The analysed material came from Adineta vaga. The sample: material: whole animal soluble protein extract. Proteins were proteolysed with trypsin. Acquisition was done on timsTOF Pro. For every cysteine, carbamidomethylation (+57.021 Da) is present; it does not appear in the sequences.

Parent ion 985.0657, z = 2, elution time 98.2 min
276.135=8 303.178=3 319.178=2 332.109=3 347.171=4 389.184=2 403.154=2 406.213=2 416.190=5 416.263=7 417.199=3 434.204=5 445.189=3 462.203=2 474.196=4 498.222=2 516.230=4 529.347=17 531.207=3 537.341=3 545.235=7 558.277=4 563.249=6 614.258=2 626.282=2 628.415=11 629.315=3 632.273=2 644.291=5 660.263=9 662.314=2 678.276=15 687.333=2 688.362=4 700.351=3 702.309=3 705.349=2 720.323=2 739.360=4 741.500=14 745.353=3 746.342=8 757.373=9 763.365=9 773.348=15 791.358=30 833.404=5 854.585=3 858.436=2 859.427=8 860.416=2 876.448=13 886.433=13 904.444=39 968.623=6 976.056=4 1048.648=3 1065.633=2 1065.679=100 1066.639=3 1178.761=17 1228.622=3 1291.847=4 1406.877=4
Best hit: FGAASEDLLPNILVLLQR (99%)
Elemental formula: C90H149N23O26
Monoisotopic mass: 1968.1044 Da
Precursor mass error: +6.3 ppm
Explained intensity: 78%
Backbone bonds with an ion: 14 of 17
Stretches of unproven order: F1-A3, Q17-R18
Peak labels: 276.135 is b3; 303.178 is y2; 319.178 is a4; 332.109 is internal-SED; 347.171 is b4; 416.190 is b5-18; 416.263 is y3; 434.204 is b5; 529.347 is y4; 537.341 is internal-PNILV; 545.235 is b6-18; 563.249 is b6; 628.415 is y5; 660.263 is b7-18; 678.276 is b7; 741.500 is y6; 763.365 is a8; 773.348 is b8-18; 791.358 is b8; 854.585 is y7; 876.448 is a9; 886.433 is b9-18; 904.444 is b9; 968.623 is y8; 976.056 is p-18^2; 1048.648 is y9-17; 1065.679 is y9; 1178.761 is y10; 1228.622 is b12; 1291.847 is y11; 1406.877 is y12